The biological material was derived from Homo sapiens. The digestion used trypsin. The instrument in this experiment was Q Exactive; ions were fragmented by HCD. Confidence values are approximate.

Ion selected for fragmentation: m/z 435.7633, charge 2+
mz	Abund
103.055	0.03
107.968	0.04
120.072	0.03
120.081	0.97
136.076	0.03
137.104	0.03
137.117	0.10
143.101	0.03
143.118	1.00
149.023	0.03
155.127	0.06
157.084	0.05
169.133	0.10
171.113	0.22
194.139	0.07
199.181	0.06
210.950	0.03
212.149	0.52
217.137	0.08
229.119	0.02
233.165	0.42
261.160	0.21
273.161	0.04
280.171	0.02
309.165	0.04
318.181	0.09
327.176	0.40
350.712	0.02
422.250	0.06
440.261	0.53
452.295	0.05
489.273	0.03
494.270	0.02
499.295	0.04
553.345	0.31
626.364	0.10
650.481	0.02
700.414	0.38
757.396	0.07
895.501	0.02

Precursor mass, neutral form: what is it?
869.512 Da, obtained as 2 × (m/z − 1.00728).

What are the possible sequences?
* GLFIIDGK(+8.01) [very high, 99%]

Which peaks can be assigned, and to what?
- 120.081: Imm-F
- 137.117: y1-H2O+
- 143.118: a2+
- 155.127: y1+
- 171.113: b2+
- 194.139: y2-H2O+
- 212.149: y2+
- 229.119: ID internal
- 233.165: LF-CO internal
- 261.160: LF internal
- 309.165: y3-H2O+
- 318.181: b3+
- 327.176: y3+
- 350.712: y6++
- 422.250: y4-H2O+
- 440.261: y4+
- 489.273: FIID internal
- 553.345: y5+
- 700.414: y6+